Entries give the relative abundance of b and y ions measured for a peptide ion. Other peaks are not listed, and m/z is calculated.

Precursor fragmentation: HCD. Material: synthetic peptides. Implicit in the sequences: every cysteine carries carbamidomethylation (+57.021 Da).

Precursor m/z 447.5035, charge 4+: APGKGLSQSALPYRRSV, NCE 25
169.097 6 b2
370.208 2 b8^2
389.222 4 y6^2
445.764 4 y7^2
481.283 13 y8^2
521.298 4 y14^3
524.319 2 b6
524.799 54 y9^2
540.306 59 y15^3
572.657 100 y16^3
588.828 15 y10^2
611.351 2 b7
632.344 11 y11^2
688.886 2 y12^2
717.397 20 y13^2
809.955 4 y15^2

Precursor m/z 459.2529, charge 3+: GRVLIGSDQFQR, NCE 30
175.119 29 y1
214.130 7 b2
225.627 4 y3^2
289.656 2 y4^2
298.698 2 b6^2
303.178 39 y2
313.198 14 b3
342.214 2 b7^2
399.727 3 b8^2
426.282 100 b4
450.246 91 y3
539.366 63 b5
578.305 52 y4
596.388 45 b6
683.420 18 b7
693.331 30 y5
780.363 9 y6
798.447 23 b8
837.385 37 y7
926.505 9 b9
950.469 2 y8

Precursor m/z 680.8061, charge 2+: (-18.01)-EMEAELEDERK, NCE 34
147.113 4 y1
243.080 49 b2
303.214 18 y2
338.667 1 y5^2
372.122 100 b3
395.209 11 y6^2
432.257 62 y3
443.159 47 b4
459.730 8 y7^2
495.249 15 y8^2
547.283 37 y4
559.770 6 y9^2
572.202 14 b5
676.326 64 y5
685.286 2 b6
789.410 88 y6
918.453 47 y7
989.490 28 y8
1118.532 6 y9

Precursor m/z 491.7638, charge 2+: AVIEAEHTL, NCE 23
132.102 5 y1
171.113 54 b2
284.197 9 b3
370.208 4 y3
406.711 72 y7^2
413.239 4 b4
426.217 2 b8^2
456.245 3 y8^2
484.277 1 b5
499.251 4 y4
570.288 23 y5
699.331 42 y6
812.415 100 y7
851.426 8 b8

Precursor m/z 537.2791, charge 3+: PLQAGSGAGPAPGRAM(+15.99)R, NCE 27
211.144 21 b2
339.203 19 b3
352.187 1 y6^2
410.240 7 b4
436.232 2 y8^2
464.743 6 y9^2
500.261 3 y10^2
528.772 10 y11^2
572.288 8 y12^2
600.799 44 y13^2
636.317 69 y14^2
700.347 100 y15^2
739.373 2 b9
756.889 22 y16^2

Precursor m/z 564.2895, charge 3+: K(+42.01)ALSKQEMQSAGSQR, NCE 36
175.119 13 y1
242.150 41 b2
303.178 4 y2
349.713 3 b6^2
355.234 26 b3
390.210 6 y3
414.235 7 b7^2
442.266 8 b4
447.231 49 y4
479.755 3 b8^2
518.268 40 y5
570.361 4 b5
587.300 5 b10^2
605.300 100 y6
625.301 12 y11^2
668.817 10 y12^2
698.420 8 b6
725.359 7 y13^2
733.359 49 y7
760.878 5 y14^2
827.462 18 b7
864.399 27 y8
958.503 6 b8
993.442 25 y9
1121.500 24 y10
1249.595 2 y11
1336.627 2 y12

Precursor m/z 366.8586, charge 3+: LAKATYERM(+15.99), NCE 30
166.053 8 y1
185.128 10 b2
322.154 20 y2
384.261 6 b4
451.197 47 y3
457.724 32 y7^2
485.308 9 b5
493.242 32 y8^2
614.260 29 y4
715.308 42 y5
786.345 100 y6

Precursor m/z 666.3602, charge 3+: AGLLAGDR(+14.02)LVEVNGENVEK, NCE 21
147.113 2 y1
242.150 25 b3
276.155 2 y2
355.234 16 b4
384.722 2 b8^2
395.190 4 y7^2
426.271 17 b5
441.264 8 b9^2
444.725 5 y8^2
483.293 1 b6
489.267 2 y4
490.798 18 b10^2
509.246 4 y9^2
555.319 29 b11^2
558.780 4 y10^2
604.854 11 b12^2
618.309 3 y5
661.875 10 b13^2
675.331 14 y6
690.386 2 b14^2
700.381 2 y12^2
757.894 5 y13^2
768.436 2 b8
786.405 78 y14^2
789.374 25 y7
821.923 100 y15^2
861.463 3 b17^2
878.465 43 y16^2
881.520 7 b9
888.442 11 y8
925.984 2 b18^2
935.007 2 y17^2
963.518 4 y18^2
980.589 6 b10
1017.485 22 y9
1109.631 7 b11
1116.553 3 y10

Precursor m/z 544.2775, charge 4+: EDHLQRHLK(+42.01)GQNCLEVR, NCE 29
175.119 14 y1
258.661 3 y4^2
274.187 40 y2
338.676 5 y5^2
382.136 3 b3
403.230 100 y3
419.555 4 b10^3
458.723 4 b7^2
462.241 4 b11^3
500.255 32 b12^3
515.265 6 b8^2
516.314 61 y4
553.599 11 b13^3
600.318 21 b9^2
628.828 15 b10^2
629.832 1 y10^2
676.345 15 y5
692.858 30 b11^2
749.879 54 b12^2
779.379 2 b6
790.388 6 y6
829.894 16 b13^2
886.436 1 b14^2
1029.522 3 b8

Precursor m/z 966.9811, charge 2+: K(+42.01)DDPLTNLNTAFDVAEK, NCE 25
147.113 18 y1
276.155 15 y2
286.140 31 b2
347.193 64 y3
401.167 100 b3
446.261 28 y4
498.219 13 b4
561.288 31 y5
611.304 45 b5
708.356 28 y6
712.351 43 b6
766.901 59 y14^2
779.393 28 y7
824.415 23 y15^2
826.394 27 b7
880.441 32 y8
939.478 43 b8
994.484 83 y9
1053.521 7 b9
1107.568 46 y10
1154.569 12 b10
1221.611 71 y11
1322.659 69 y12
1435.743 8 y13
1532.796 42 y14
1586.770 6 b14

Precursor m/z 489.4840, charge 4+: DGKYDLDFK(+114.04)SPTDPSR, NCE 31
173.056 1 b2
175.119 9 y1
180.106 20 y3^2
237.619 2 y4^2
262.151 9 y2
290.124 4 b5^2
301.151 4 b3
336.669 6 y6^2
359.204 100 y3
380.185 2 y7^2
404.180 5 b7^2
464.214 7 b4
474.231 21 y4
501.254 6 y8^2
574.788 7 y9^2
575.278 12 y5
579.241 41 b5
598.783 2 b9^2
632.302 3 y10^2
642.299 1 b10^2
672.331 23 y6
692.325 17 b6
741.349 7 b12^2
759.363 22 y7
807.352 17 b7
954.420 4 b8
1196.558 1 b9

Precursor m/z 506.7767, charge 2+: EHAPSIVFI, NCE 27
132.102 22 y1
267.109 9 b2
279.170 77 y2
338.146 25 b3
367.695 6 b7^2
378.239 2 y3
441.229 3 b8^2
522.231 3 b5
635.315 38 b6
734.383 100 b7
881.452 21 b8